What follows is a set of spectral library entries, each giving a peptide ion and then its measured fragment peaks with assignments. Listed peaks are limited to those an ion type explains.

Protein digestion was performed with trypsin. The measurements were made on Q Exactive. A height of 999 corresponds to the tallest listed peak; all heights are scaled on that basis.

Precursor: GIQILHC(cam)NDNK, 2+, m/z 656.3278
101.072 999 imm(Q)
110.072 155 imm(H)
129.102 334 y1-H2O
143.118 818 a2
147.113 113 y1
171.113 339 b2
244.130 127 y2-NH3
261.156 299 y2
299.171 942 b3
412.256 148 b4
490.227 159 y4
527.167 246 HC(cam)ND internal
562.767 121 y9-NH3^2
633.233 109 y5-NH3
650.257 644 y5
770.289 179 y6-NH3
787.316 950 y6
883.376 108 y7-NH3
900.399 718 y7
1013.483 308 y8
1051.503 118 b9
1124.517 115 y9-NH3
Certainty: 99%

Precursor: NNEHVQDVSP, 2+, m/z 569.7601
84.044 49 imm(E-H2O)
87.056 55 a1
110.071 283 imm(H)
116.071 999 y1
185.092 89 y2-H2O
203.103 529 y2
467.198 48 a4
478.166 75 b4-NH3
480.221 72 NEHV internal
495.195 331 b4
566.268 47 a5
594.264 324 b5
722.319 39 b6
820.323 165 b7-NH3
837.348 470 b7
936.416 59 b8
Certainty: 99%